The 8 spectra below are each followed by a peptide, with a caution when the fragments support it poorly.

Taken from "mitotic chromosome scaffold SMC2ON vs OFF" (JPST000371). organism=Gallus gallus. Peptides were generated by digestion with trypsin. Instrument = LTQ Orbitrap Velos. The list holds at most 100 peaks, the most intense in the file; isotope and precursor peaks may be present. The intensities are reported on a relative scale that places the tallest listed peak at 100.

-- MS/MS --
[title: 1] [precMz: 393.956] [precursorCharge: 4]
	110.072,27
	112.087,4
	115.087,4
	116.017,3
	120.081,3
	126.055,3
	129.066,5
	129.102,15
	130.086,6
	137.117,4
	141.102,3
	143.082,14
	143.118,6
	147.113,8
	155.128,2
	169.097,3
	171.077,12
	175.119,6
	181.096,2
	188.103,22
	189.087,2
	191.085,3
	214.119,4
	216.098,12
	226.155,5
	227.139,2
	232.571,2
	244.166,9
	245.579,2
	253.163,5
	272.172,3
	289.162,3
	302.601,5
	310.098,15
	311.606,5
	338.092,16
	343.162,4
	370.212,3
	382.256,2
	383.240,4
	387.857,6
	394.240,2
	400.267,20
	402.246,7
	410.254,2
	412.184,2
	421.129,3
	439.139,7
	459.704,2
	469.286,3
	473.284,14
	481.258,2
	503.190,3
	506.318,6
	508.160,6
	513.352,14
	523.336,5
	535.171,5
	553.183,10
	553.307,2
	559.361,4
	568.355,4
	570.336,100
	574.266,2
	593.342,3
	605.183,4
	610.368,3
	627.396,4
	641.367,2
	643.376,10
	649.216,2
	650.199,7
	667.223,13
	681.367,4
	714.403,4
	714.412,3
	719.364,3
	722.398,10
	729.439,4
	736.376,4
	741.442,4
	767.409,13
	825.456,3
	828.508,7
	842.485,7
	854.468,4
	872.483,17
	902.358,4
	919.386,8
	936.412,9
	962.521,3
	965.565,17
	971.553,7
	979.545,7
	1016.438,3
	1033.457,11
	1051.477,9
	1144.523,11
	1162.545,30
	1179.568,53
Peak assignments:
155.128,y1 +K(+8.01)
506.318,y4 +ANR(+10.01)
643.376,y5 +H
714.412,y6 +A
872.483,y8 +GT
971.553,y9 +V
214.119,b2 +VN
343.162,b3 +E
503.190,b4 +C(+57.02)
137.117,y1-H2O
854.468,y8-H2O
110.072,Imm-H
Interpretation: VNEC(+57.02)VVGTAHANR(+10.01)K(+8.01) 0.90
Mods: carbamidomethylation on C4, a heavy SILAC label on R13 and a heavy SILAC label on K14; Calculated monoisotopic mass: 1571.7957 Da; Share of listed intensity explained: 11%; Bonds covered: 9 of 13; Neutral mass: 1571.795 Da

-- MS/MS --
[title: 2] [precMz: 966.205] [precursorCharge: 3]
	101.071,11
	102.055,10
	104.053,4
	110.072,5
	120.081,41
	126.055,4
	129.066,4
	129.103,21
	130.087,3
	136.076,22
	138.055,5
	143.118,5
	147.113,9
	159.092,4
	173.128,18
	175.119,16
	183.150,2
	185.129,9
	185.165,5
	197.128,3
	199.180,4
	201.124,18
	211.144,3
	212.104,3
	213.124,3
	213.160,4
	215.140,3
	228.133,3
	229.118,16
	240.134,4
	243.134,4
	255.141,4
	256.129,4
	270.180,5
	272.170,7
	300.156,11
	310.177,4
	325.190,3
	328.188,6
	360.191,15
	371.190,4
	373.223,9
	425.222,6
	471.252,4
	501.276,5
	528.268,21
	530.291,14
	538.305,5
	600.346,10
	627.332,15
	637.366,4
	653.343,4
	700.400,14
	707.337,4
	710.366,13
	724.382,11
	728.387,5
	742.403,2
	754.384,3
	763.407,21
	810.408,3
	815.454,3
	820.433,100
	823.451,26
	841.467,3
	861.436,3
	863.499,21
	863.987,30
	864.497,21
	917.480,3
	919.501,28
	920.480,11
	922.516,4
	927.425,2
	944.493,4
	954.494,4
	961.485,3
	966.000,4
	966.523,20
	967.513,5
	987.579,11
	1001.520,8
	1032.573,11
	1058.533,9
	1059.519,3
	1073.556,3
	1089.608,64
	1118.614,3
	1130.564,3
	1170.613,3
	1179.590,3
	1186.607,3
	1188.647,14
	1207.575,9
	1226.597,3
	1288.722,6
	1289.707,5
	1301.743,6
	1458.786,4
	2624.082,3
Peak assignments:
175.119,y1 +R
272.170,y2 +P
373.223,y3 +T
501.276,y4 +Q
600.346,y5 +V
763.407,y6 +Y
820.433,y7 +G
919.501,y8 +V
1032.573,y9 +I
1089.608,y10 +G
1301.743,y12 +IV
863.499,y16^2
229.118,b2 +EV
328.188,b3 +V
528.268,b5 +EA
627.332,b6 +V
728.387,b7 +T
841.467,b8 +I
1170.613,b11 +VET
255.141,y2-NH3
310.177,b3-H2O
710.366,b7-H2O
823.451,b8-H2O
922.516,b9-H2O
102.055,a1
201.124,a2
185.165,int. IV-CO
197.128,int. TI-H2O
213.160,int. IV
215.140,int. TI
228.133,int. VQ
270.180,int. IVG
300.156,int. VEA
425.222,int. PPMV
538.305,int. PPMVI
101.071,Imm-Q
104.053,Imm-M
136.076,Imm-Y
Interpretation: EVVEAVTIVETPPMVIVGIVGYVQTPR at M+1 0.99
Mods: none; Calculated monoisotopic mass: 2894.5827 Da; Share of listed intensity explained: 54%; Bonds covered: 18 of 26; Neutral mass: 2895.593 Da (M+1 peak)

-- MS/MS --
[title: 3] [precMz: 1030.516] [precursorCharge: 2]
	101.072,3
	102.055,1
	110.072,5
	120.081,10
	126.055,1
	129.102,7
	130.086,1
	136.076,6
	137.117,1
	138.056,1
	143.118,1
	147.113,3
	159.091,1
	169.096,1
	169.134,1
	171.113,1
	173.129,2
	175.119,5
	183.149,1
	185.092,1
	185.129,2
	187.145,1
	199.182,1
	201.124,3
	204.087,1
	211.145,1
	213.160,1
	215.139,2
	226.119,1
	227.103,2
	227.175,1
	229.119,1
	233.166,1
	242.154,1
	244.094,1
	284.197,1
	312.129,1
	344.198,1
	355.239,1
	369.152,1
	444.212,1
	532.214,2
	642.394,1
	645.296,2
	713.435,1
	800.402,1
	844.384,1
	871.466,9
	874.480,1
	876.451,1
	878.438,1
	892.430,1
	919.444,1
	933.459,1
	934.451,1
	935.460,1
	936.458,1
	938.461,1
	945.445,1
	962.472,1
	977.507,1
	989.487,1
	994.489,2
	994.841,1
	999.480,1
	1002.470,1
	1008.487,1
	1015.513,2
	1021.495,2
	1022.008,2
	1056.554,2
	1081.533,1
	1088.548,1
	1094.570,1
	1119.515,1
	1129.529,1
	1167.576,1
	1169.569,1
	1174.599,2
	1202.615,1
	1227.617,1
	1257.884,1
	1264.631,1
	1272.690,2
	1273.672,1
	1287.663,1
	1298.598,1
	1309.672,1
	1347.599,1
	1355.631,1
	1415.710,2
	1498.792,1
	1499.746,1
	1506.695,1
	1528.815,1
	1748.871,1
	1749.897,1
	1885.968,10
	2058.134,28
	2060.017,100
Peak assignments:
242.154,y2 +SK(+8.01)
355.239,y3 +L
642.394,y6 +SSL
713.435,y7 +A
1415.710,y13
1528.815,y14 +L
1748.871,y16 +GY
1885.968,y17 +H
312.129,b3 +SSH
369.152,b4 +G
532.214,b5 +Y
645.296,b6 +L
1347.599,b12
137.117,y1-H2O
844.384,b16-H2O^2
1021.495,parent-H2O^2
2060.017,parent
110.072,Imm-H
136.076,Imm-Y
Interpretation: SSHGYLC(+57.02)DVTNIASSLLSK(+8.01) 0.85; else none of these 0.15
Mods: carbamidomethylation on C7 and a heavy SILAC label on K19; Calculated monoisotopic mass: 2059.0136 Da; Share of listed intensity explained: 49%; Bonds covered: 9 of 18; Neutral mass: 2059.017 Da

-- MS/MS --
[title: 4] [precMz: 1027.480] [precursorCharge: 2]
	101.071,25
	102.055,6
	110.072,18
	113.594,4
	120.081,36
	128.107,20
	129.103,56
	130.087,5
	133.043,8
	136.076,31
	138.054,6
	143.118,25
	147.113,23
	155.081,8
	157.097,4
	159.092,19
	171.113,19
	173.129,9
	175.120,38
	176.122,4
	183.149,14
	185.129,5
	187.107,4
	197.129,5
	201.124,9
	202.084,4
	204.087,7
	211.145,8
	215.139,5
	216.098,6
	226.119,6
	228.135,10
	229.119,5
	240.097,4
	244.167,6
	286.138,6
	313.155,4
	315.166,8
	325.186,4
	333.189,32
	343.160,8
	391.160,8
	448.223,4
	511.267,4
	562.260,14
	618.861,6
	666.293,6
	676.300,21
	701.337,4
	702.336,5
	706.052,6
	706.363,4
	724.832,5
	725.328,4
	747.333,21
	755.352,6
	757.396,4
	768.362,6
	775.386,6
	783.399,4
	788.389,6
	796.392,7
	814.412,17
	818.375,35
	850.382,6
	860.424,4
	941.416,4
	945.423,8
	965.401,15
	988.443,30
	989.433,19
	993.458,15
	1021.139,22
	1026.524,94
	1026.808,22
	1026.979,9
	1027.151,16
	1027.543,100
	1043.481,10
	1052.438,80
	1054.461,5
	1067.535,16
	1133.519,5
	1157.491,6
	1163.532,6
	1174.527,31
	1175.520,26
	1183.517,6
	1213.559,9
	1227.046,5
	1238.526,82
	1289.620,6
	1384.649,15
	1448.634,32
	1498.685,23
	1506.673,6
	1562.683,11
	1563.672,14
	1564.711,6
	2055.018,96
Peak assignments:
175.120,y1 +R
333.189,y3 +GT
448.223,y4 +D
562.260,y5 +N
676.300,y6 +N
747.333,y7 +A
818.375,y8 +A
965.401,y9 +M(+15.99)
1052.438,y10 +S
1238.526,y11 +W
1448.634,y13 +PI
724.832,y13^2
1562.683,y15 +GG
941.416,y18^2 +DGF
171.113,b2 +AV
286.138,b3 +D
343.160,b4 +G
701.337,b8
814.412,b9 +I
988.443,y10-CH4SO
1174.527,y11-CH4SO
796.392,b9-H2O
143.118,a2
315.166,a4
155.081,int. GP
183.149,int. PI-CO
211.145,int. PI
325.186,int. GGPI
120.081,Imm-F
159.092,Imm-W
176.122,y1+i
702.336,b8+i
725.328,y13^2+i
Interpretation: AVDGFGGPIWSM(+15.99)AANNDGTR at M+2 0.90
Mods: oxidation on M12; Calculated monoisotopic mass: 2050.9167 Da; Share of listed intensity explained: 41%; Bonds covered: 16 of 19; Neutral mass: 2052.945 Da (M+2 peak)

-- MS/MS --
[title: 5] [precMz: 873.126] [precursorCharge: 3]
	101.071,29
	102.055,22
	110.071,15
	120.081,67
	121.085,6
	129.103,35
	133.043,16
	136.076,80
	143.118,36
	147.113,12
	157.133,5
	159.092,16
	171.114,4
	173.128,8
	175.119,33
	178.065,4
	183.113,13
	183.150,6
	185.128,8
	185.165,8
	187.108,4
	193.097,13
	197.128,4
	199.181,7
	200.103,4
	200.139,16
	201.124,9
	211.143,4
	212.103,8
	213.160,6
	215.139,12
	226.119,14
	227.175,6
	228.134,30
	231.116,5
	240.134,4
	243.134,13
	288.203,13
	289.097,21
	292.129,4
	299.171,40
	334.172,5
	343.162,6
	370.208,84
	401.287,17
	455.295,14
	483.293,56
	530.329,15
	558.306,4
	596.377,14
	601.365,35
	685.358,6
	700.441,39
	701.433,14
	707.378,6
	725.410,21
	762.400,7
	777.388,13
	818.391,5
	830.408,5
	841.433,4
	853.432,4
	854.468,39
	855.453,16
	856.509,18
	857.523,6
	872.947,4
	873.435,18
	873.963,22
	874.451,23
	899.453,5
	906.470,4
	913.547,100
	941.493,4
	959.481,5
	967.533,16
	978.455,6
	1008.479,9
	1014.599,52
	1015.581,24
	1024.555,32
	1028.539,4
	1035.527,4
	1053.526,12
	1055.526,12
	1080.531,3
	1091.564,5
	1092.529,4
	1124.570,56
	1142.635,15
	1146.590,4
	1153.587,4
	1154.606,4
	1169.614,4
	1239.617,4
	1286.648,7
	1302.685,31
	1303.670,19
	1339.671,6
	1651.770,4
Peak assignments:
175.119,y1 +R
288.203,y2 +L
401.287,y3 +I
530.329,y4 +E
601.365,y5 +A
700.441,y6 +V
913.547,y9 +GGV
1014.599,y10 +T
1302.685,y12 +C(+57.02)Q
1124.570,y20^2
171.114,b1 +(+57.02)-I
228.134,b2 +G
299.171,b3 +A
370.208,b4 +A
483.293,b5 +I
596.377,b6 +L
725.410,b7 +E
854.468,b8 +E
967.533,b9 +L
1024.555,b10 +G
1169.614,b11-H2O
143.118,a1
200.139,a2
455.295,a5
157.133,int. AI-CO
185.128,int. AI
199.181,int. IL-CO
200.103,int. GAA
215.139,int. LE-CO
227.175,int. IL
243.134,int. LE
289.097,int. QC(+57.02)
292.129,int. YQ
101.071,Imm-Q
102.055,Imm-E
133.043,Imm-C(cam)
136.076,Imm-Y
Interpretation: (+57.02)-IGAAILEELGYQC(+57.02)QTGGVVAEILR 0.90
Mods: carbamidomethylation on the N-terminus and carbamidomethylation on C13; Calculated monoisotopic mass: 2616.3581 Da; Share of listed intensity explained: 62%; Bonds covered: 19 of 23; Neutral mass: 2616.356 Da

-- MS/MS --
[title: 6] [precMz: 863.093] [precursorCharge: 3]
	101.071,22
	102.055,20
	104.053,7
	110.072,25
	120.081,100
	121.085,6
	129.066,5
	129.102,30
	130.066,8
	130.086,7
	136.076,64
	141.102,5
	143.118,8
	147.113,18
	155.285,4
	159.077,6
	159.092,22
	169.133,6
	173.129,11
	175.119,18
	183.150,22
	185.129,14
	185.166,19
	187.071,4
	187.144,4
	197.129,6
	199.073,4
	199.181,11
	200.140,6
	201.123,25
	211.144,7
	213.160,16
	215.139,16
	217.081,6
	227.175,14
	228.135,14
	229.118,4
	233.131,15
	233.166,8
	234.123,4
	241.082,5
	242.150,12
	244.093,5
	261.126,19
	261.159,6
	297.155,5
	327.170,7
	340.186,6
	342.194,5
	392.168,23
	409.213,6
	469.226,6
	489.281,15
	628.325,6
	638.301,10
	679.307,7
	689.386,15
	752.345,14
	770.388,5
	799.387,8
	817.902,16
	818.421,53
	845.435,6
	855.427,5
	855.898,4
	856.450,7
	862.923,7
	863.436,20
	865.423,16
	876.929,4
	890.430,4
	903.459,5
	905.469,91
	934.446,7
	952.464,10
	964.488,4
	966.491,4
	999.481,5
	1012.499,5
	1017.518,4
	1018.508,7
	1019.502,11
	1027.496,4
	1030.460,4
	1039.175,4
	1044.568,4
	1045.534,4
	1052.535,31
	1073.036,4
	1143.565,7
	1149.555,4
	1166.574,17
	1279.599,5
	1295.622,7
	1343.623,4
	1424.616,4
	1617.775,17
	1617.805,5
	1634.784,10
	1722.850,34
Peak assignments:
175.119,y1 +R
489.281,y4 +NSL
689.386,y6 +SL
905.469,y8 +SE
1052.535,y9 +F
1166.574,y10 +N
1295.622,y11 +E
1634.784,y14 +PLE
817.902,y14^2
261.126,b2 +M(+15.99)L
392.168,b3 +M
638.301,b5 +FV
752.345,b6 +N
865.423,b7 +I
952.464,b8 +S
1149.555,y10-NH3
1617.775,y14-NH3
197.129,b2-CH4SO
934.446,b8-H2O
233.131,a2
173.129,int. IS-CO
183.150,int. PL-CO
199.073,int. SE-H2O
200.140,int. NI-CO
201.123,int. IS
211.144,int. PL
217.081,int. SE
228.135,int. NI
244.093,int. EN
340.186,int. PLE
469.226,int. PLEE
102.055,Imm-E
104.053,Imm-M
120.081,Imm-F
121.085,Imm-F+i
Interpretation: M(+15.99)LMFVNISPLEENFSESLNSLR at M+1 0.90; else MLM(+15.99)FVNISPLEENFSESLNSLR at M+1 0.05
Mods: oxidation on M1; Calculated monoisotopic mass: 2585.2506 Da; Share of listed intensity explained: 48%; Bonds covered: 13 of 21; Neutral mass: 2586.257 Da (M+1 peak)

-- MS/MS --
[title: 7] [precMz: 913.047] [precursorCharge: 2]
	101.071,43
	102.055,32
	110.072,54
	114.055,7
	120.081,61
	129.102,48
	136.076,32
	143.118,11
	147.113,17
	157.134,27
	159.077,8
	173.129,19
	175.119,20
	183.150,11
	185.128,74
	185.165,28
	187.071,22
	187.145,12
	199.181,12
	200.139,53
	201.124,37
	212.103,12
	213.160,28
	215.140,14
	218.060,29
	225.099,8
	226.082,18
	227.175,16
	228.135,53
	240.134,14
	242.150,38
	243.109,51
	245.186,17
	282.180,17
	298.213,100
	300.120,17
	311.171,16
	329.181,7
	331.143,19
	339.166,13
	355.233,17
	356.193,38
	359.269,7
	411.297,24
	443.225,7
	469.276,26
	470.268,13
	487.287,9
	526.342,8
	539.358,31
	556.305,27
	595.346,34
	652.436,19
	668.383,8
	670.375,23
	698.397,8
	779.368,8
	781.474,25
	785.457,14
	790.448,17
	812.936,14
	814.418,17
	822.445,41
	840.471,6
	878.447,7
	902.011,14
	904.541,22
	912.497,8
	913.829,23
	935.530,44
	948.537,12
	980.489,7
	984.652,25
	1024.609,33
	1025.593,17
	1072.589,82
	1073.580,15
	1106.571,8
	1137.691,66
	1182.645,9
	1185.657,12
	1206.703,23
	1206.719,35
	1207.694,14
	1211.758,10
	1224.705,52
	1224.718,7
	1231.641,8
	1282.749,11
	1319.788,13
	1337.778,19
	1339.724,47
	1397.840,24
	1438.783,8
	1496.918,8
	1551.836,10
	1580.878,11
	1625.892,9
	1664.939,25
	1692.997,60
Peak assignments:
245.186,y2 +LL
487.287,y4 +QN
185.128,b2 +AI
298.213,b3 +I
411.297,b4 +L
539.358,b5 +Q
652.436,b6 +L
781.474,b7 +E
1024.609,b9 +KD
1137.691,b10 +I
1224.718,b11 +S
1337.778,b12 +I
790.448,b14^2 +QN
1692.997,b15 +L
227.175,y2-H2O
469.276,y4-H2O
470.268,y4-NH3
670.375,y6-NH3
1025.593,y9-H2O
698.397,y12-H2O^2
1206.703,b11-H2O
1319.788,b12-H2O
157.134,a2
311.171,int. SIQ-H2O
329.181,int. SIQ
355.233,int. ILQ
356.193,int. IQN
443.225,int. SIQN
101.071,Imm-Q
102.055,Imm-E
Interpretation: AIILQLEKDISIQNLL at M+1 0.99
Mods: none; Calculated monoisotopic mass: 1823.0768 Da; Share of listed intensity explained: 35%; Bonds covered: 12 of 15; Neutral mass: 1824.079 Da (M+1 peak)

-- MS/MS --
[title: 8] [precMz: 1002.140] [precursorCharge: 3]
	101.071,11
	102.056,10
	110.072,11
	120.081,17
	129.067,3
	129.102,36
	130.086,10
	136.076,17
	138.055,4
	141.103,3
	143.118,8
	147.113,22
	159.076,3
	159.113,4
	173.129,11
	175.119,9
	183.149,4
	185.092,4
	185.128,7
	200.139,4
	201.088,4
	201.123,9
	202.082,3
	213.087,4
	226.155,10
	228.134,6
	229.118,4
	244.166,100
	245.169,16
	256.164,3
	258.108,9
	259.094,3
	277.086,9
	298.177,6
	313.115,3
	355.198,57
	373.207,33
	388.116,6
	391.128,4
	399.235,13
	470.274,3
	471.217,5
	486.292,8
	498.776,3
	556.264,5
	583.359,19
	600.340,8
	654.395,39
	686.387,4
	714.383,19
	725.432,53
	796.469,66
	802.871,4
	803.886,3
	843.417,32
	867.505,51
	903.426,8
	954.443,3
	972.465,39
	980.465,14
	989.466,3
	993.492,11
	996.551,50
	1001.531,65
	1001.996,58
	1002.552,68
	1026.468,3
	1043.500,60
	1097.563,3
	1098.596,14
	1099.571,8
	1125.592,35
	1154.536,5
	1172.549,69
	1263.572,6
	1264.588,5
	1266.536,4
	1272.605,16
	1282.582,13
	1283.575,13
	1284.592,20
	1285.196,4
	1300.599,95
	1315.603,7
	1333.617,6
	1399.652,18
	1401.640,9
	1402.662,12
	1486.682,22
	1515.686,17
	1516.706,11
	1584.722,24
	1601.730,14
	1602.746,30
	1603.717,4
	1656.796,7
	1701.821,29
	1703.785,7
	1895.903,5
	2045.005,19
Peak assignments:
147.113,y1 +K
244.166,y2 +P
373.207,y3 +E
486.292,y4 +I
600.340,y5 +N
714.383,y6 +N
843.417,y7 +E
972.465,y8 +E
1043.500,y9 +A
1172.549,y10 +E
1300.599,y11 +Q
1399.652,y12 +V
1486.682,y13 +S
399.235,b3 +RLE
470.274,b4 +A
583.359,b5 +L
654.395,b6 +A
725.432,b7 +A
796.469,b8 +A
867.505,b9 +A
996.551,b10 +E
498.776,b10^2
1125.592,b11 +E
1272.605,b12 +M(+15.99)
1515.686,b14 +EN
1602.746,b15 +S
1701.821,b16 +V
129.102,y1-H2O
130.086,y1-NH3
226.155,y2-H2O
355.198,y3-H2O
954.443,y8-H2O
1026.468,y9-NH3
1154.536,y10-H2O
1282.582,y11-H2O
1584.722,b15-H2O
185.128,int. AL
200.139,int. VQ-CO
201.088,int. EA
202.082,int. NS
228.134,int. VQ
256.164,int. ALA
258.108,int. QE
259.094,int. EE
277.086,int. EM(+15.99)
391.128,int. M(+15.99)EN
471.217,int. ENNI
101.071,Imm-Q
102.056,Imm-E
245.169,y2+i
1283.575,y11-H2O+i
Interpretation: RLEALAAAAEEM(+15.99)ENSVQEAEENNIEPK at M+3 0.80; else RLEALAAAAEEM(+15.99)EN(+0.98)SVQEAEENNIEPK at M+2 0.15
Neutral mass: 3003.398 Da (M+3 peak)